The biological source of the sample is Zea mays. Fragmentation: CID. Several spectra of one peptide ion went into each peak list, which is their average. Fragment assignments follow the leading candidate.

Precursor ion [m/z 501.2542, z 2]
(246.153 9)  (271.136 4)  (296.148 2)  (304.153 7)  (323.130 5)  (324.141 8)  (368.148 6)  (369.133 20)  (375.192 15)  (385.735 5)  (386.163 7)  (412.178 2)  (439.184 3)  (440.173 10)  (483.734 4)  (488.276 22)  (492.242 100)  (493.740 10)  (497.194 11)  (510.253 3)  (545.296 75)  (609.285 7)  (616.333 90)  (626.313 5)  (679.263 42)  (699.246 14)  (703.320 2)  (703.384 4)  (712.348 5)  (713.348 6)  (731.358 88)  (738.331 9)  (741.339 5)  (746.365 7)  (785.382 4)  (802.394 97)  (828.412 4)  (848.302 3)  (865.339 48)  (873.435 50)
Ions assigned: 246.153 is y2; 375.192 is y3; 488.276 is y4; 545.296 is y5; 616.333 is y6; 731.358 is y7; 802.394 is y8; 873.435 is y9; 271.136 is b3; 386.163 is b4; 713.348 is y7-18; 368.148 is b4-18; 369.133 is b4-17; 439.184 is b5-18; 440.173 is b5-17; 497.194 is b6-17; 609.285 is b7-18; 738.331 is b8-18; 492.242 is p-18(2+)
Suggested sequence: QAADAGLEAR
Posterior probability: 0.99
Modified residues: none | Matched intensity: 77% | Bond coverage: 8 of 9 | Order not shown by the fragments: A9-R10